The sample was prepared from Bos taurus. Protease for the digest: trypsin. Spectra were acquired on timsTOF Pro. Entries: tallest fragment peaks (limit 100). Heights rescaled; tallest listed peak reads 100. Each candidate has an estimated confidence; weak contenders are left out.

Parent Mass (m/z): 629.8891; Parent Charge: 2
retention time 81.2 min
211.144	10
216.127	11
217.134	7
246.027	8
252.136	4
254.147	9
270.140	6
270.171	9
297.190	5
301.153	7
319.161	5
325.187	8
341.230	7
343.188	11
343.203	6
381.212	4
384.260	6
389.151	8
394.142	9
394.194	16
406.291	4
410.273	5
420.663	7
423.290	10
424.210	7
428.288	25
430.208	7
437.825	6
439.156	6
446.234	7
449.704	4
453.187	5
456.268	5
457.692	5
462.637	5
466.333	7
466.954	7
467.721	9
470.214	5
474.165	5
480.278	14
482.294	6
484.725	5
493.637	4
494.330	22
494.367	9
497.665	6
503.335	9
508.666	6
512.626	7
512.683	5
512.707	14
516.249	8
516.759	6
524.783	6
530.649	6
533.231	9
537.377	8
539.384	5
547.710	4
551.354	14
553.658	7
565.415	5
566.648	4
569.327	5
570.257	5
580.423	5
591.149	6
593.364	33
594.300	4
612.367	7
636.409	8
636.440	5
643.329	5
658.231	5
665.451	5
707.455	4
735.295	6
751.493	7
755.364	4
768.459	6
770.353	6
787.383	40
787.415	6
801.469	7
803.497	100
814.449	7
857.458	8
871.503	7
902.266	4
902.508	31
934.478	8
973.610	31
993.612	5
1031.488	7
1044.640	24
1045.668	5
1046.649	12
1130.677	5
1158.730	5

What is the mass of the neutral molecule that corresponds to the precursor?
1257.764 Da; that is (m/z − 1.00728) times 2.

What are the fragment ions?
381.212 = y3 | 480.278 = y4 | 593.364 = y5 | 803.497 = y7 | 973.610 = y9 | 1044.640 = y10 | 343.203 = b4 | 325.187 = b4-H2O | 494.330 = internal PLLVA

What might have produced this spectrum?
TLAGLPLLVAYK
Confidence in the match: confident, 99%

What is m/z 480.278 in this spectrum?
You are looking at y4 at m/z 480.278, which corresponds to the last 4 residues (VAYK), charge 1+.